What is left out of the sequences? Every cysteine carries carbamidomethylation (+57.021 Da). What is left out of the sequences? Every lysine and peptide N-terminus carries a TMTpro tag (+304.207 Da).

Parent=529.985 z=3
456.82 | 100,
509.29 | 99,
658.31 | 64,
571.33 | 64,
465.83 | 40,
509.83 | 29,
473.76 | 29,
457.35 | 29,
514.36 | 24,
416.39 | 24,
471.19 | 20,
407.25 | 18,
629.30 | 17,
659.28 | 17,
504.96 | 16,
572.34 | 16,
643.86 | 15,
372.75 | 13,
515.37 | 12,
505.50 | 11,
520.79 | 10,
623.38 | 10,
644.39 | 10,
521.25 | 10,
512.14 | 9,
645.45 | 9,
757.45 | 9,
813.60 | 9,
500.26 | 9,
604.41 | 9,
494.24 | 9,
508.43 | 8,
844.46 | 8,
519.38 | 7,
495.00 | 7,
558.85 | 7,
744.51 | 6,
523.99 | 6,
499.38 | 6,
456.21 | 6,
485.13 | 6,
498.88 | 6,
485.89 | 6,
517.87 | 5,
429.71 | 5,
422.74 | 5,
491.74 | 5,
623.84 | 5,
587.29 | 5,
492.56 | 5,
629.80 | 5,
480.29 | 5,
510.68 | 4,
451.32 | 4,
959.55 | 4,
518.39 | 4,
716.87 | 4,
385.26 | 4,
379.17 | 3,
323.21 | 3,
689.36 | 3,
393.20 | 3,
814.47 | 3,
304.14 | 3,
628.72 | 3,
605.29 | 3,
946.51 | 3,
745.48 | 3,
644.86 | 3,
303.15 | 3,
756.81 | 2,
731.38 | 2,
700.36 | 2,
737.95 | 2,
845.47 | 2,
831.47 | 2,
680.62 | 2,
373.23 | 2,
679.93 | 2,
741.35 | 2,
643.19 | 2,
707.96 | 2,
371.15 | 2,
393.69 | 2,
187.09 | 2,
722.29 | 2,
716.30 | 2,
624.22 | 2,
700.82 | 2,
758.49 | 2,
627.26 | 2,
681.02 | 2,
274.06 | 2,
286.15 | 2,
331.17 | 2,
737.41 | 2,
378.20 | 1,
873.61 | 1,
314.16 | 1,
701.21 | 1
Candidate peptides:
1. VVAAVSVSGPIER: 99%
Modified residues: only the fixed ones; Formula: C64[13C]7H123N17[15N]2O21; Explained intensity: 52%; Backbone bonds with an ion: 6 of 12; Precursor neutral mass: 1586.933 Da; Order not fixed by the main ion series: V1-V5, P10-I11, E12-R13
Fragment ions: 304.14 y(2) | 514.36 y(4) | 571.33 y(5) | 658.31 y(6) | 757.45 y(7) | 844.46 y(8) | 422.74 y(8) 2+ | 744.51 b(5) | 831.47 b(6) | 416.39 b(6) 2+ | 465.83 b(7) 2+ | 509.29 b(8) 2+ | 813.60 b(6)-H2O | 407.25 b(6)-H2O 2+ | 456.82 b(7)-H2O 2+ | 572.34 y(5) iso1 | 659.28 y(6) iso1 | 745.48 b(5) iso1 | 758.49 y(7) iso1 | 814.47 b(6)-H2O iso1 | 845.47 y(8) iso1

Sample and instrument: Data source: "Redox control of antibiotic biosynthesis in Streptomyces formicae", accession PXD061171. Sample source (organism): Streptomyces formicae. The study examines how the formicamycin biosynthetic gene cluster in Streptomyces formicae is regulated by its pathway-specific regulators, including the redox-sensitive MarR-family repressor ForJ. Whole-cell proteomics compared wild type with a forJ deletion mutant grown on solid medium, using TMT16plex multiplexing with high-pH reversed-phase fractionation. Sample details: material: whole-cell biomass; medium: SFM agar; time: 5 days growth. Proteins were digested with trypsin. Acquisition: CID on Orbitrap Eclipse. Fragment masses are of low resolution, good to about 0.5 m/z.